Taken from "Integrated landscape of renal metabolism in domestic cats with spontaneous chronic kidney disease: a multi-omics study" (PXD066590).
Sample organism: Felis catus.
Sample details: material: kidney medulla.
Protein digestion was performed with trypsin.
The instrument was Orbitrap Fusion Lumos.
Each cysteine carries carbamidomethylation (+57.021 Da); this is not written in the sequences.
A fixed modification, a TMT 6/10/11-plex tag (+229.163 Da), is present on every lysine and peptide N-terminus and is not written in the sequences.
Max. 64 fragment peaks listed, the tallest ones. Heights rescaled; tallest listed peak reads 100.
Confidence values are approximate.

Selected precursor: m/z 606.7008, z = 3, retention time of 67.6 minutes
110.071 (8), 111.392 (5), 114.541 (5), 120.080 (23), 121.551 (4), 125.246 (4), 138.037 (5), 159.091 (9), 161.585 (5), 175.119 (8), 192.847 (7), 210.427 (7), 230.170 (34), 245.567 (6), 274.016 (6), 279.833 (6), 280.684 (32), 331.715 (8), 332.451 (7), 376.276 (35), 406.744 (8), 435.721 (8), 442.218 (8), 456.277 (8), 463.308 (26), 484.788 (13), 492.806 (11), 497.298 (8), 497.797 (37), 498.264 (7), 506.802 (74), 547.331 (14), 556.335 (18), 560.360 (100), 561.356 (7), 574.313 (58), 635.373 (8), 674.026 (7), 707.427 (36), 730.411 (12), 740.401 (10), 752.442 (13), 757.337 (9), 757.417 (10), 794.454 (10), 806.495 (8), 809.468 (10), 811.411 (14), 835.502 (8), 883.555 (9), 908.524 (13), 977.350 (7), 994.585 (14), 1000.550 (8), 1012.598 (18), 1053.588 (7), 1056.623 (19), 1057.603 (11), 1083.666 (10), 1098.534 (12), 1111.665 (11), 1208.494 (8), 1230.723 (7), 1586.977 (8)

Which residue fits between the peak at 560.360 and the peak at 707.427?
The residue mass of phenylalanine (F) is 147.068, which matches the gap of 147.067.

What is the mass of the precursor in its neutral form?
Computed: 1817.081 Da. Method: (m/z − 1.00728) × 3.

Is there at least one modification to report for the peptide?
No, none.

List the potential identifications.
RVEPTVTVFPSK, very high, 99%

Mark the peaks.
- y1, 376.276
- y2, 463.308
- y3, 560.360
- y3(2+), 280.684
- y4, 707.427
- y5, 806.495
- b5(2+), 406.744
- b6(2+), 456.277
- b7, 1012.598
- b7(2+), 506.802
- b8, 1111.665
- b8(2+), 556.335
- b7-H2O, 994.585
- b7-H2O(2+), 497.797
- b8-H2O(2+), 547.331
- a8, 1083.666
- imm F, 120.080
- cleaved tag, 230.170

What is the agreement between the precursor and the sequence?
m/z (calc) = 606.7012; error = -0.6 ppm.

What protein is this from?
Ig-like domain-containing protein (HLA-DRB1, A0ABI7Z8C4), residues 123 to 134; the same sequence is also encoded elsewhere (other genes: 3).

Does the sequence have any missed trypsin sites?
1, after R1.